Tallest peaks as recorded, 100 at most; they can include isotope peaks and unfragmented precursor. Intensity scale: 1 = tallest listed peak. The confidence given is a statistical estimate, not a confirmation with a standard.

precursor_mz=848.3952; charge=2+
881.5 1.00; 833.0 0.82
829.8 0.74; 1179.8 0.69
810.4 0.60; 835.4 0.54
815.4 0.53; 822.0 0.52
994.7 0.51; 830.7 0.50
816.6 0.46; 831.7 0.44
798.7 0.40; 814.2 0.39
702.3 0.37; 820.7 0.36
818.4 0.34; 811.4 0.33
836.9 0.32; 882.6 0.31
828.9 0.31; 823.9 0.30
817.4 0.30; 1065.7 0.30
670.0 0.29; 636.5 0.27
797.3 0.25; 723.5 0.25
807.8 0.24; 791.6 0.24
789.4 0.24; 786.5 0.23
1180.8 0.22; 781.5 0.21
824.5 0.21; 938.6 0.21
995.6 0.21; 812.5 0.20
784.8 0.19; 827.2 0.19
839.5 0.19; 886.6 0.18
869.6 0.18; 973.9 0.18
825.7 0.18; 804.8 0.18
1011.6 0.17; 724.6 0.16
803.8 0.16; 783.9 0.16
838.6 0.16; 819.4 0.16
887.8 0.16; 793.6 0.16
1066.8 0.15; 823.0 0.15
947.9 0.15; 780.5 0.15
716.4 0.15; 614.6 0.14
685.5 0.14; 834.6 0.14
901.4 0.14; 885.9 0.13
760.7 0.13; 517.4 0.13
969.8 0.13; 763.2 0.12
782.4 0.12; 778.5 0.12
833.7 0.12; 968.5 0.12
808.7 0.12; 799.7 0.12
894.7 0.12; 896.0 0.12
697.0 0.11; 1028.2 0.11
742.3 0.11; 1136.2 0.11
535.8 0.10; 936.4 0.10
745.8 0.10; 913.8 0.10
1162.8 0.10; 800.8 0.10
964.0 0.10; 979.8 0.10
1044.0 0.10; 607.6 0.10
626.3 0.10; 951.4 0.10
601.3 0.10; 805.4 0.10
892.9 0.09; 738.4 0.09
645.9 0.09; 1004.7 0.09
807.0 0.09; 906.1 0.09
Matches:
1. SSENVNALASSSSEASR [0.99]
Elemental formula: C65H110N22O31; Calculated mass: 1694.7707 Da; Explained intensity: 28%; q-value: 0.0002; Residues the ladder does not order: S1-V5, S12-R17
Annotated peaks: 636.5 -> y6 | 723.5 -> y7 | 810.4 -> y8 | 881.5 -> y9 | 994.7 -> y10 | 1065.7 -> y11 | 1179.8 -> y12 | 517.4 -> b5 | 702.3 -> b7 | 815.4 -> b8 | 886.6 -> b9 | 869.6 -> b9-NH3 | 839.5 -> precursor-H2O 2+ | 811.4 -> y8 isotope | 882.6 -> y9 isotope | 995.6 -> y10 isotope | 1066.8 -> y11 isotope | 1180.8 -> y12 isotope

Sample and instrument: Organism(s): Selaginella moellendorffii. Digestion protease: trypsin. The experiment used Orbitrap Fusion Lumos as its mass spectrometer. MS2 resolution: low (0.5 m/z tolerance).